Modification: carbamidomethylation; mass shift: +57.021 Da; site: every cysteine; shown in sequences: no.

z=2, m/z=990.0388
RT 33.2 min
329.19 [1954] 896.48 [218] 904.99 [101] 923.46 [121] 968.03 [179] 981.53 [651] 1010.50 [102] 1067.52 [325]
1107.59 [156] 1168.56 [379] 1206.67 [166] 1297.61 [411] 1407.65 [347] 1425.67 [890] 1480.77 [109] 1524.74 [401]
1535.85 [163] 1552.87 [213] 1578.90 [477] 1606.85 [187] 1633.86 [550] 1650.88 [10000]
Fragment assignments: 329.19 is y3; 1107.59 is y10; 1206.67 is y11; 904.99 is y15(2+); 1535.85 is b13; 1650.88 is b14; 896.48 is y15-NH3(2+); 1633.86 is b14-NH3; 981.53 is parent-NH3(2+)
Shortlist:
* GLPWYRVHTVVLNDPGR | very likely
Molecular formula: C91H139N27O23 | Mass error: +4.7 ppm | Explained intensity: 77% | Cleavages seen: 5 of 16 | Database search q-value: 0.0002 | From protein: Photosystem II CP47 reaction center protein (psbB, P56777) | Residues: 2-18 | Measured neutral mass: 1978.063 Da | Order not fixed by the main ion series: G1-L2, P3-R6, H8-N13, P15-R17
Probably co-isolated: TINQVQETGSSVFDATQR/2 at m/z 990.99, with 923.46 is y8; 1067.52 is y10; 1168.56 is y11; 1297.61 is y12; 1425.67 is y13; 1524.74 is y14

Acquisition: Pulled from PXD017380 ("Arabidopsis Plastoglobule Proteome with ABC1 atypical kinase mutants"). The analysed material came from Arabidopsis thaliana. The sample: strain: Col-0; time: 2.5 weeks growth; medium: soil, 16 hour photoperiod. Proteolysis was carried out with trypsin. Run on Q Exactive.